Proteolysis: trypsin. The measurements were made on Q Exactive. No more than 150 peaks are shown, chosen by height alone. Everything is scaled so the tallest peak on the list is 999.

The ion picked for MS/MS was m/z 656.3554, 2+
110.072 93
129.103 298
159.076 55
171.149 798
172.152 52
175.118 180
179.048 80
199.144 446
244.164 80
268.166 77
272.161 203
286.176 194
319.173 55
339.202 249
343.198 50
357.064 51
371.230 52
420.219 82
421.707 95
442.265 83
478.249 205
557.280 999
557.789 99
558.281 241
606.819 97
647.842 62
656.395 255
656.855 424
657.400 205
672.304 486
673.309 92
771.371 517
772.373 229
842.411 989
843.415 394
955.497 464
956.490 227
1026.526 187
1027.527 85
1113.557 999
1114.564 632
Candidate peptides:
1. VVSALAVDHTGSR: 99%
Elemental formula: C55H94N18O19
Monoisotopic mass: 1310.6943 Da
Mass error: +1.5 ppm
Bond coverage: 11 of 12
Measured neutral mass: 1310.696 Da
Peak assignments: 110.072: Imm-H | 159.076: int(SA) | 171.149: a2 | 172.152: a2 13C | 175.118: y1 | 199.144: b2 | 268.166: b3-H2O | 272.161: int(SAL) | 286.176: b3 | 319.173: y3 | 339.202: b4-H2O | 343.198: int(SALA) | 371.230: int(VSAL) | 420.219: y4 | 421.707: y8++ | 478.249: y9++ | 557.280: y5 | 558.281: y5 13C | 606.819: y12++ | 647.842: precursor-NH3++ | 672.304: y6 | 673.309: y6 13C | 771.371: y7 | 772.373: y7 13C | 842.411: y8 | 843.415: y8 13C | 955.497: y9 | 1026.526: y10 | 1027.527: y10 13C | 1113.557: y11 | 1114.564: y11 13C